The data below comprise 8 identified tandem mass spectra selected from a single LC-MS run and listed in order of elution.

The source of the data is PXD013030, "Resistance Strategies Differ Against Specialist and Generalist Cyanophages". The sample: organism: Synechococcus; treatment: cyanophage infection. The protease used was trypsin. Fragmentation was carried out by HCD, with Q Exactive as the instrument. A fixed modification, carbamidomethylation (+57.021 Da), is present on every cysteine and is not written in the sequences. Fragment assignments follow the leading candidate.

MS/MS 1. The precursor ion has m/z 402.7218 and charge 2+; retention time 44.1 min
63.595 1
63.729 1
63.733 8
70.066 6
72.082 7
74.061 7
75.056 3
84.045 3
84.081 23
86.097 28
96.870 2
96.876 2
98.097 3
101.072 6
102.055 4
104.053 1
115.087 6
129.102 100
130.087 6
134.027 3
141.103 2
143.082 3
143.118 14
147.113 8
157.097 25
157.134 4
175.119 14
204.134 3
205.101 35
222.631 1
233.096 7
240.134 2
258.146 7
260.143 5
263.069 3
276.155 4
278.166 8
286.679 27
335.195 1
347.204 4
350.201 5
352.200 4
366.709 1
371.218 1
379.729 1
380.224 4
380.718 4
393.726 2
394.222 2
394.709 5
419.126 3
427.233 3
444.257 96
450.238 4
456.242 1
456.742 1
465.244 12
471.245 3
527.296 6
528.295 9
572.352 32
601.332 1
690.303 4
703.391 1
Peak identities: 175.119 [y1 +R]; 347.204 [y3 +TA]; 444.257 [y4 +P]; 222.631 [y4²⁺]; 572.352 [y5 +K]; 286.679 [y5²⁺]; 703.391 [y6 +M]; 352.200 [y6²⁺]; 233.096 [b2 +TM]; 427.233 [y4-NH3]; 278.166 [y5-NH3²⁺]; 74.061 [a1]; 205.101 [a2]; 260.143 [int. MK]; 70.066 [immonium P]; 84.081 [immonium K-NH3]; 104.053 [immonium M]
Best match: TMKPTAR - probable, 90%
Mods: none
Backbone bonds with an ion: 5 of 6

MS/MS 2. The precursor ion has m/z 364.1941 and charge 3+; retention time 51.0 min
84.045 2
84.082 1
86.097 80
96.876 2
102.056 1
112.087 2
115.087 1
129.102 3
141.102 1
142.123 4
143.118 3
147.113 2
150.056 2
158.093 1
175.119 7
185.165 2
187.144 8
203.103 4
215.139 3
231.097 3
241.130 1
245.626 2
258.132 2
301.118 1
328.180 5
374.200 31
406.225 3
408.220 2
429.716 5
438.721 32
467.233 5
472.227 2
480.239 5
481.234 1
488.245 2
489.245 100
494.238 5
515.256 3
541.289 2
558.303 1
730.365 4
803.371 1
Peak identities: 175.119 [y1 +R]; 245.626 [y4²⁺ +PMS]; 374.200 [y6²⁺ +TR]; 438.721 [y7²⁺ +E]; 489.245 [y8²⁺ +T]; 215.139 [b2 +IT]; 158.093 [y1-NH3]; 730.365 [y6-NH3]; 429.716 [y7-H2O²⁺]; 480.239 [y8-H2O²⁺]; 187.144 [a2]; 203.103 [int. TE-CO]; 231.097 [int. TE]; 488.245 [int. TETR]; 84.045 [immonium E-H2O]; 86.097 [immonium L/I]; 102.056 [immonium E]; 112.087 [immonium R-NH3]
Best match: ITETRPMSR - secure, 98%
Mods: none
Backbone bonds with an ion: 5 of 8

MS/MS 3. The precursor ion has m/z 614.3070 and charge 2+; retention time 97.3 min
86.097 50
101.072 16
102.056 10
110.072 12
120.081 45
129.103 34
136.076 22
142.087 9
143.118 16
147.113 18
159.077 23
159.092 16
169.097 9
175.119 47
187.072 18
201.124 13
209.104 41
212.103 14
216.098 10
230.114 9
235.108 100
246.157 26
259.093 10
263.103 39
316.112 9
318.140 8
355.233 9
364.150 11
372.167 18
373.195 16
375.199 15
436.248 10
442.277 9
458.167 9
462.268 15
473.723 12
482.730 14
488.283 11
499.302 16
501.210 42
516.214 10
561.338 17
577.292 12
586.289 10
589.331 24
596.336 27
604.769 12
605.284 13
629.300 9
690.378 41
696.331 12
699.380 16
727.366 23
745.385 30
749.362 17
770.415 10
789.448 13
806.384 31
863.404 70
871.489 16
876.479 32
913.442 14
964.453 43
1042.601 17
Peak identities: 175.119 [y1 +R]; 462.268 [y4 +STV]; 561.338 [y5 +V]; 690.378 [y6 +E]; 789.448 [y7 +V]; 876.479 [y8 +S]; 102.056 [immonium E]; 120.081 [immonium F]
Best match: FGM(ox)SVEVSTVR - secure, 99%
Mods: oxidation on M3
Backbone bonds with an ion: 6 of 10
Probable second peptide in the scan: DFTGGCTIEAR, 2+, precursor 613.78. Ions: 246.157 [y2]; 263.103 [b2]; 364.150 [b3]; 375.199 [y3]; 488.283 [y4]; 589.331 [y5]; 749.362 [y6]; 806.384 [y7]; 863.404 [y8]; 964.453 [y9]

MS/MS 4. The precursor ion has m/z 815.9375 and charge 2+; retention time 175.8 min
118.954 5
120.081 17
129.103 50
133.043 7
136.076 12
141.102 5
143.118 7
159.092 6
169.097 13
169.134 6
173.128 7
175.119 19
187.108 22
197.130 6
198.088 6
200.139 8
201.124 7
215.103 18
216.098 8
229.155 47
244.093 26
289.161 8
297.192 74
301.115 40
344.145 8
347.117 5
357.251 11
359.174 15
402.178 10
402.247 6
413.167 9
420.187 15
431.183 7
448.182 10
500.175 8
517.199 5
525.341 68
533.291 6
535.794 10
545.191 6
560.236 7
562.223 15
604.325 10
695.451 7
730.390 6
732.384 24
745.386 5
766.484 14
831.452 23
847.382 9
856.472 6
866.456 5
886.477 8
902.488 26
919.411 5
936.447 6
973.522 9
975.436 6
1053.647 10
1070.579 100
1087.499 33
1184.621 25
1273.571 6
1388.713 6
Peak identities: 229.155 [y2 +PL]; 357.251 [y3 +K]; 525.341 [y5 +PA]; 695.451 [y7 +GI]; 766.484 [y8 +A]; 215.103 [b2 +DV]; 344.145 [b3 +E]; 431.183 [b4 +S]; 413.167 [b4-H2O]; 560.236 [b5-H2O]; 847.382 [b8-H2O]; 975.436 [b10-H2O]; 187.108 [a2]; 297.192 [int. PAK]; 120.081 [immonium F]
Best match: DVESFSTVAGIPAKPL - secure, 99%
Mods: none
Backbone bonds with an ion: 8 of 15

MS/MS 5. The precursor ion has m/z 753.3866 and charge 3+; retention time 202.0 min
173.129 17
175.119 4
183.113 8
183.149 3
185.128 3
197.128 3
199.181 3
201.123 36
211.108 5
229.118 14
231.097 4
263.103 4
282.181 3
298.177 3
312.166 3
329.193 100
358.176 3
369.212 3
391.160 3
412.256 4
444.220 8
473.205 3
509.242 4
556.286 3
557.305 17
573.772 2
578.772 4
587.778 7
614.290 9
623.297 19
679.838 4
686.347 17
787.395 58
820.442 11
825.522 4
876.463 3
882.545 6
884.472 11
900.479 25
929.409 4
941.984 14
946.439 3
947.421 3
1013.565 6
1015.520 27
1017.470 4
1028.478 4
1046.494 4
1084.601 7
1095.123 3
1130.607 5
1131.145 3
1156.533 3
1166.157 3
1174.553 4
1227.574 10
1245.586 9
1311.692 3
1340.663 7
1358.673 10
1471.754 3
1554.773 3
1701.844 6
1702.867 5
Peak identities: 175.119 [y1 +R]; 329.193 [y3 +PG]; 444.220 [y4 +D]; 557.305 [y5 +L]; 686.347 [y6 +E]; 787.395 [y7 +T]; 900.479 [y8 +I]; 1013.565 [y9 +L]; 1084.601 [y10 +A]; 820.442 [y15²⁺]; 884.472 [y16²⁺ +Q]; 941.984 [y17²⁺ +D]; 1015.520 [y18²⁺ +F]; 229.118 [b2 +EV]; 947.421 [b8]; 1046.494 [b9 +V]; 1174.553 [b10 +Q]; 587.778 [b10²⁺]; 1245.586 [b11 +A]; 623.297 [b11²⁺]; 1358.673 [b12 +L]; 679.838 [b12²⁺]; 1471.754 [b13 +I]; 1701.844 [b15 +TE]; 312.166 [y3-NH3]; 211.108 [b2-H2O]; 358.176 [b3-H2O]; 473.205 [b4-H2O]; 929.409 [b8-H2O]; 1028.478 [b9-H2O]; 1156.533 [b10-H2O]; 578.772 [b10-H2O²⁺]; 1227.574 [b11-H2O]; 614.290 [b11-H2O²⁺]; 1340.663 [b12-H2O]; 201.123 [a2]; 185.128 [int. AL]; 231.097 [int. TE]; 263.103 [int. FD]; 391.160 [int. FDQ]; 412.256 [int. VQAL]
Best match: EVFDQGDRVQALITELDPGR - secure, 99%
Mods: none
Backbone bonds with an ion: 15 of 19

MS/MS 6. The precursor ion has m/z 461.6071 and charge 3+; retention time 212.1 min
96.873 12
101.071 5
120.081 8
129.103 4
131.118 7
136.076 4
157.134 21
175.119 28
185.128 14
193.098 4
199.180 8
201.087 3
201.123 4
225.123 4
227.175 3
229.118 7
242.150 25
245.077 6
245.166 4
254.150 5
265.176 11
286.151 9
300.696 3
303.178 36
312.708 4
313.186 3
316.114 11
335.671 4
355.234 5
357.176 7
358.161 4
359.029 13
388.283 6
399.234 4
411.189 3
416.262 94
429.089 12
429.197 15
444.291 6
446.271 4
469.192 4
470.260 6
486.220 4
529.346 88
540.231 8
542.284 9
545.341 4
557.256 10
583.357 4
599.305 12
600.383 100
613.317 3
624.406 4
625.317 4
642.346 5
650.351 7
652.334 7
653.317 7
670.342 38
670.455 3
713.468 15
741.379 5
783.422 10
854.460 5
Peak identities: 175.119 [y1 +R]; 303.178 [y2 +Q]; 416.262 [y3 +L]; 529.346 [y4 +L]; 265.176 [y4²⁺]; 600.383 [y5 +A]; 300.696 [y5²⁺]; 713.468 [y6 +L]; 242.150 [b2 +LQ]; 355.234 [b3 +L]; 470.260 [b4 +D]; 599.305 [b5 +E]; 670.342 [b6 +A]; 783.422 [b7 +L]; 854.460 [b8 +A]; 286.151 [y2-NH3]; 399.234 [y3-NH3]; 583.357 [y5-NH3]; 225.123 [b2-NH3]; 652.334 [b6-H2O]; 653.317 [b6-NH3]; 642.346 [a6]; 157.134 [int. AL-CO]; 185.128 [int. AL]; 199.180 [int. LL-CO]; 201.087 [int. EA]; 201.123 [int. LD-CO]; 227.175 [int. LL]; 229.118 [int. LD]; 245.077 [int. DE]; 316.114 [int. DEA]; 357.176 [int. QLD]; 358.161 [int. LDE]; 429.197 [int. LDEA]; 486.220 [int. QLDE]; 101.071 [immonium Q]
Best match: LQLDEALALLQR - secure, 99%
Mods: none
Backbone bonds with an ion: 10 of 11

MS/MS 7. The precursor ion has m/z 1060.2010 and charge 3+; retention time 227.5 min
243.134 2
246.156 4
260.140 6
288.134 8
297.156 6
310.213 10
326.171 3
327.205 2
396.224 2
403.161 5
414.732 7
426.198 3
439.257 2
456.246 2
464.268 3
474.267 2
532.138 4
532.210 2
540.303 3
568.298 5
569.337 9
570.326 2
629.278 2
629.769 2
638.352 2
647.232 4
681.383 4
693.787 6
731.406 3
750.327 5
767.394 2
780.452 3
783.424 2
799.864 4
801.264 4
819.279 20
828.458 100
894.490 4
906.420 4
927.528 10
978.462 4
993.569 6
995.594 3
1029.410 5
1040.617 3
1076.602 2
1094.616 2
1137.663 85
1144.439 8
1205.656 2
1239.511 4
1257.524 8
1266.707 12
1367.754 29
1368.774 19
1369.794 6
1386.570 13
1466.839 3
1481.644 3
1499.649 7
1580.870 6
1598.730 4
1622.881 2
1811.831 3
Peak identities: 246.156 [y2 +AR]; 474.267 [y4 +VE]; 731.406 [y7 +GSI]; 828.458 [y8 +P]; 414.732 [y8²⁺]; 927.528 [y9 +V]; 464.268 [y9²⁺]; 1040.617 [y10 +L]; 1137.663 [y11 +P]; 569.337 [y11²⁺]; 1266.707 [y12 +E]; 1367.754 [y13 +T]; 1580.870 [y15 +NV]; 288.134 [b2 +TW]; 403.161 [b3 +D]; 532.210 [b4 +E]; 647.232 [b5 +D]; 819.279 [b7 +GD]; 1029.410 [b9 +PL]; 1144.439 [b10 +D]; 1257.524 [b11 +I]; 1386.570 [b12 +E]; 1499.649 [b13 +I]; 1598.730 [b14 +V]; 1811.831 [b16 +NV]; 570.326 [y5-NH3]; 801.264 [b7-H2O]; 1239.511 [b11-H2O]; 1481.644 [b13-H2O]; 260.140 [a2]; 243.134 [int. IE]; 310.213 [int. PLV]; 326.171 [int. DPL]; 327.205 [int. IVN]; 439.257 [int. PLDI]; 456.246 [int. EIVN]; 568.298 [int. PLDIE]; 681.383 [int. PLDIEI]
Best match: TWDEDGDPLDIEIVNVTEPLVPGSIVEAR - secure, 99%
Mods: none
Backbone bonds with an ion: 20 of 28

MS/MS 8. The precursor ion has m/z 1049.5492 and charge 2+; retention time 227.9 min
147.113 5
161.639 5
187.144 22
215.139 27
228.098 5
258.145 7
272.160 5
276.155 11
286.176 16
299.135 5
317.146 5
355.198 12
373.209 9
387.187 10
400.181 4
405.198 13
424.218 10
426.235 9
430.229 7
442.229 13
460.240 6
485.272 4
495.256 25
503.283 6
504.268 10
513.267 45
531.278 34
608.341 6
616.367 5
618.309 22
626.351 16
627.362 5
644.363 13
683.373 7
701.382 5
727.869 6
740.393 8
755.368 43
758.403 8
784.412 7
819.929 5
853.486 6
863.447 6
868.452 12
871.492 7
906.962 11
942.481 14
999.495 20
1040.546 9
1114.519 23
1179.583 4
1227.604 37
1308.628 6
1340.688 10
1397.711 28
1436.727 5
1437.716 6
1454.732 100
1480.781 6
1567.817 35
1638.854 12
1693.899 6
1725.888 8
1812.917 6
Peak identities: 147.113 [y1 +K]; 276.155 [y2 +E]; 405.198 [y3 +E]; 504.268 [y4 +V]; 618.309 [y5 +N]; 755.368 [y6 +H]; 868.452 [y7 +I]; 999.495 [y8 +M]; 1114.519 [y9 +D]; 1227.604 [y10 +L]; 1340.688 [y11 +I]; 1397.711 [y12 +G]; 1454.732 [y13 +G]; 727.869 [y13²⁺]; 1567.817 [y14 +I]; 784.412 [y14²⁺]; 1638.854 [y15 +A]; 819.929 [y15²⁺]; 1725.888 [y16 +S]; 863.447 [y16²⁺]; 1812.917 [y17 +S]; 906.962 [y17²⁺]; 942.481 [y18²⁺ +A]; 215.139 [b2 +TL]; 286.176 [b3 +A]; 373.209 [b4 +S]; 460.240 [b5 +S]; 531.278 [b6 +A]; 644.363 [b7 +I]; 701.382 [b8 +G]; 758.403 [b9 +G]; 871.492 [b10 +I]; 1480.781 [b15]; 1693.899 [b17 +NV]; 258.145 [y2-H2O]; 387.187 [y3-H2O]; 1436.727 [y13-H2O]; 1437.716 [y13-NH3]; 355.198 [b4-H2O]; 442.229 [b5-H2O]; 513.267 [b6-H2O]; 626.351 [b7-H2O]; 683.373 [b8-H2O]; 740.393 [b9-H2O]; 853.486 [b10-H2O]; 187.144 [a2]; 503.283 [a6]; 616.367 [a7]; 1040.546 [precursor-H2O²⁺]; 272.160 [int. LAS]; 317.146 [int. ASSA]
Best match: TLASSAIGGILDMIHNVEEK - secure, 99%
Mods: none
Backbone bonds with an ion: 18 of 19